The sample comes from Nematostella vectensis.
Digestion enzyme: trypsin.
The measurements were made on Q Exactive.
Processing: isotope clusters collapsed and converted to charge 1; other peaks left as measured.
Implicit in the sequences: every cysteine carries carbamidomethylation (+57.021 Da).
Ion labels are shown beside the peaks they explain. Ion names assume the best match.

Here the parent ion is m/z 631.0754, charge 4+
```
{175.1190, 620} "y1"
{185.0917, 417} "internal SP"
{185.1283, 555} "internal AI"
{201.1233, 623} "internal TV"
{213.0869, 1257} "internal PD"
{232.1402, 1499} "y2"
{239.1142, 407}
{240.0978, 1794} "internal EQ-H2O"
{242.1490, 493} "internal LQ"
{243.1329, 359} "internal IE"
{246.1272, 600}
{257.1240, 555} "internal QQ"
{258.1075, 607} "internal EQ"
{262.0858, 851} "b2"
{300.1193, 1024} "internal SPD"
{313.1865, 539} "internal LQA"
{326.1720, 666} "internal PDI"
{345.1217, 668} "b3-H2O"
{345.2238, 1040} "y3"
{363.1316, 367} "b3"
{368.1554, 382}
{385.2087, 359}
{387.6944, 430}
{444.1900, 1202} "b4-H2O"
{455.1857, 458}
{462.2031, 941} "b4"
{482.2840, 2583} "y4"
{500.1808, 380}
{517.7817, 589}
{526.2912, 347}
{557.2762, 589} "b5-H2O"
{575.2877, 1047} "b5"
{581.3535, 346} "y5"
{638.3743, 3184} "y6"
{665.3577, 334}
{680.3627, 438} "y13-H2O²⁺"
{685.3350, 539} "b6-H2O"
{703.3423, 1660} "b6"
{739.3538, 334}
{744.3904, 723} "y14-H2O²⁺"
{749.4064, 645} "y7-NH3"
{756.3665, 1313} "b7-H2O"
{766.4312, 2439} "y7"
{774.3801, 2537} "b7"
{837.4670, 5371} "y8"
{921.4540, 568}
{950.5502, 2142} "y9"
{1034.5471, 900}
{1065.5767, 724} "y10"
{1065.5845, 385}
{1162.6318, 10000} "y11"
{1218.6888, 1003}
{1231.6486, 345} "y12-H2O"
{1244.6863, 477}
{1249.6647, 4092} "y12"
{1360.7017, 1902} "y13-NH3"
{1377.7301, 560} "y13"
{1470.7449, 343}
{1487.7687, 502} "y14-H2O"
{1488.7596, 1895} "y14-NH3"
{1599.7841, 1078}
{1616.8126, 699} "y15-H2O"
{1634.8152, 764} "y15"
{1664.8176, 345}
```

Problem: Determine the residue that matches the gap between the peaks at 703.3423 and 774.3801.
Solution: Difference 71.0378, in line with alanine (A) (residue mass 71.0371).

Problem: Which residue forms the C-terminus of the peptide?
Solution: Arginine [R].

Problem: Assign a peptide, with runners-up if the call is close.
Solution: TCTVLQAIEQQSPDIAQGVHIGR
Confidence: 99%